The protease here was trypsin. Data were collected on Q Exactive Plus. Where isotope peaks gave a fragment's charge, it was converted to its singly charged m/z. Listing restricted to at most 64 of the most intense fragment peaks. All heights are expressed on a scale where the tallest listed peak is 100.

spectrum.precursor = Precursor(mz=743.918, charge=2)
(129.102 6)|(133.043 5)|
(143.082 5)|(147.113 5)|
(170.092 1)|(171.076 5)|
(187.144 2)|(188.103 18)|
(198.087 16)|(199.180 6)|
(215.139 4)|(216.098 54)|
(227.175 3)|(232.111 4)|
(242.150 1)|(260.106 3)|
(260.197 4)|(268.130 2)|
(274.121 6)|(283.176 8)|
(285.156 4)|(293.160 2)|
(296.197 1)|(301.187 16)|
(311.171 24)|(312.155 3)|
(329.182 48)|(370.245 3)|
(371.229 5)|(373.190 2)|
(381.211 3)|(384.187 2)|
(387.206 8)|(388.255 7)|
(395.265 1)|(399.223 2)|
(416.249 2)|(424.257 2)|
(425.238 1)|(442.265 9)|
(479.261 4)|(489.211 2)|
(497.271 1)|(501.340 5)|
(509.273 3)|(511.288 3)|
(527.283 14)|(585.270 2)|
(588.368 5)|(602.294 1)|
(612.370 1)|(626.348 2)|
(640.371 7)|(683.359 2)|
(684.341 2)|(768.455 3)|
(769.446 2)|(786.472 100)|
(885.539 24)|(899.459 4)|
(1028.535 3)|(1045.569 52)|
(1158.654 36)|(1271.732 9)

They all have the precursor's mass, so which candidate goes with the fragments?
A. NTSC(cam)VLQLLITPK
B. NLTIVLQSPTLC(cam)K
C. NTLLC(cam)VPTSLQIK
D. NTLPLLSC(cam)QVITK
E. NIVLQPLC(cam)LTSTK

C = NTLLC(cam)VPTSLQIK. Looking at matched b and y ions, we get 3 for A, 5 for B, 15 for C, 7 for D and 1 for E.

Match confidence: 0.99
Fragment matches:
147.113	y1
260.197	y2
388.255	y3
501.340	y4
588.368	y5
786.472	y7
885.539	y8
1045.569	y9
1158.654	y10
1271.732	y11
216.098	b2
329.182	b3
442.265	b4
602.294	b5
899.459	b8
129.102	y1-18
370.245	y3-18
371.229	y3-17
768.455	y7-18
769.446	y7-17
1028.535	y9-17
198.087	b2-18
311.171	b3-18
312.155	b3-17
424.257	b4-18
425.238	b4-17
585.270	b5-17
683.359	b6-18
684.341	b6-17
188.103	a2
301.187	a3
187.144	internal TL-28
199.180	internal LL-28
215.139	internal TL
227.175	internal LL
232.111	internal C(cam)V-28
242.150	internal LQ
260.106	internal C(cam)V
274.121	internal LC(cam)
373.190	internal LC(cam)V
387.206	internal LLC(cam)
399.223	internal PTSL
527.283	internal PTSLQ
133.043	immonium C(cam)